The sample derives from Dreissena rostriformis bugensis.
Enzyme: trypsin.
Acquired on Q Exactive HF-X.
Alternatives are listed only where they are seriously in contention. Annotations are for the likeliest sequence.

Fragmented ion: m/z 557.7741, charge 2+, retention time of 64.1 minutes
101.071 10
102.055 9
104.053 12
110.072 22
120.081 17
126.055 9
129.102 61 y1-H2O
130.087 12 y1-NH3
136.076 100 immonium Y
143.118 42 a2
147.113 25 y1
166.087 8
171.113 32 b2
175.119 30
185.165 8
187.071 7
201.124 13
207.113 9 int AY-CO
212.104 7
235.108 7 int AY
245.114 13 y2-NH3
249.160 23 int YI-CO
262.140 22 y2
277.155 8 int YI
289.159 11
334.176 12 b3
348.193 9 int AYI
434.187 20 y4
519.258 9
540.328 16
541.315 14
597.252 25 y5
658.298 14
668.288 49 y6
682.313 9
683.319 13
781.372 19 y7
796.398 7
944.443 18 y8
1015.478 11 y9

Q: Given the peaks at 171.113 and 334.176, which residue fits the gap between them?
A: Observed difference: 163.063. Matching residue: tyrosine (Y). Residue mass: 163.063.

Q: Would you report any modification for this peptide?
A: No, none to report.

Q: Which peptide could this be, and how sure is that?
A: VAYIAYGDDK, probability 99%

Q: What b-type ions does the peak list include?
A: b2 and b3.

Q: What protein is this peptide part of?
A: Large ribosomal subunit protein eL14 (DPMN_171059, A0A9D4DZ23, Dreissena polymorpha), residues 13 to 22; it is shared, with other genes numbering 1.

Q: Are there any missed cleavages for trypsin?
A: No missed sites.

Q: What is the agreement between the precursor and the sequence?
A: The deviation from the calculated m/z of 557.7744 is -0.5 ppm.